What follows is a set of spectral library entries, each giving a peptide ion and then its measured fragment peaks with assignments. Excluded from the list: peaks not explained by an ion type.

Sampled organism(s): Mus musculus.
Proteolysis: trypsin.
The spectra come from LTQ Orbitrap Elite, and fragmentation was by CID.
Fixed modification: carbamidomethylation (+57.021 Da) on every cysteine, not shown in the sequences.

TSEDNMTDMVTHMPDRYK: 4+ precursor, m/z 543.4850
189.087=87 = b2
217.082=22 = int. SE
233.642=13 = y3++
300.119=25 = b3-H2O
382.862=14 = y9+++
405.205=13 = y6++
426.543=88 = y10+++
433.158=21 = b4
464.885=125 = y11+++
473.732=28 = y7++
498.567=201 = y12+++
524.257=237 = y8++
529.188=80 = b5-H2O
530.176=23 = b5-NH3
547.199=153 = b5
573.790=288 = y9++
580.260=33 = y14+++
618.604=133 = y15+++
639.310=318 = y10++
660.232=53 = b6-H2O
661.214=75 = b6-NH3
661.618=795 = y16+++
678.239=131 = b6
678.359=51 = y5
687.819=29 = y11-H2O++
690.629=266 = y17+++
696.823=999 = y11++
738.344=37 = y12-H2O++
747.348=501 = y12++
762.264=12 = b7-NH3
779.292=13 = b7
812.870=32 = y13++
853.327=12 = b15++
860.884=14 = y14-H2O++
869.889=17 = y14++
876.302=32 = b8-H2O
894.313=96 = b8
918.401=11 = y15-H2O++
918.899=14 = y15-H2O++ isotope
1025.351=23 = b9
Confidence: 0.99

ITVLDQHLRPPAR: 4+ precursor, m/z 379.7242
173.128=22 = int. TV-CO
187.144=94 = a2
201.123=18 = int. TV
215.139=147 = b2
296.197=23 = b3-H2O
325.526=141 = y8+++
326.184=44 = y3-NH3
355.228=13 = y6++
363.868=15 = y9+++
401.563=129 = y10+++
423.757=11 = y7++
434.586=999 = y11+++
468.269=500 = y12+++
487.786=18 = y8++
542.319=48 = b5
545.300=90 = y9++
601.841=152 = y10++
Confidence: 0.99